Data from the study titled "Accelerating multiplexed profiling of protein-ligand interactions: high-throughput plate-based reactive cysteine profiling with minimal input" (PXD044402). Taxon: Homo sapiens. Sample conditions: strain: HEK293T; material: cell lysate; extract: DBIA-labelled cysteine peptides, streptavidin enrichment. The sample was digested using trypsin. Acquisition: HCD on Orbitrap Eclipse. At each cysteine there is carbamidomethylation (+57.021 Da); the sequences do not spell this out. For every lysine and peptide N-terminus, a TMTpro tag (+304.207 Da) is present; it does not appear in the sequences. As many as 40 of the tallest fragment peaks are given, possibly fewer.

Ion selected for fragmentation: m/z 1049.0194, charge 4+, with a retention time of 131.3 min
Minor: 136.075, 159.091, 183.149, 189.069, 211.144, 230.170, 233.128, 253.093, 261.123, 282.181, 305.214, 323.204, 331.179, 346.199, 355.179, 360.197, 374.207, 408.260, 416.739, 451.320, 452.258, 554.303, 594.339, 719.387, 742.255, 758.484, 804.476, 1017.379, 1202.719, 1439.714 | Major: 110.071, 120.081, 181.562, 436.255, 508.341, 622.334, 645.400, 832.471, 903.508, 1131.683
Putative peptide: MWPLAFGSGMGLGMAYSNCQHDFQAPYLLHGK
Estimated confidence: 90%
Modifications: only the fixed ones
Elemental formula: C178[13C]14H284N44[15N]4O49S4
Precursor error: +1.1 ppm
Matched intensity: 81%
Cleavages seen: 12 of 31
From protein: MICOS complex subunit MIC10 (MICOS10, Q5TGZ0)
Location: 40-71
Organism: Homo sapiens
Precursor neutral mass: 4192.048 Da
Order taken from the database: F6-G11, L12-Q24, P26-L28
Explained peaks: 110.07: H immonium | 120.08: F immonium | 136.08: Y immonium | 159.09: W immonium | 183.15: int PL-28 | 189.07: int GM | 211.14: int PL | 233.13: int PY-28 | 253.09: int HD | 261.12: int PY | 282.18: int PLA | 305.21: cleaved tag | 323.20: y3(2+) | 374.21: int PYL | 408.26: a1 | 436.26: b1 | 451.32: y1 | 508.34: y2 | 594.34: a2 | 622.33: b2 | 645.40: y3 | 719.39: b3 | 758.48: y4 | 804.48: a4 | 832.47: b4 | 903.51: b5 | 1131.68: y7 | 1202.72: y8 | 1439.71: b11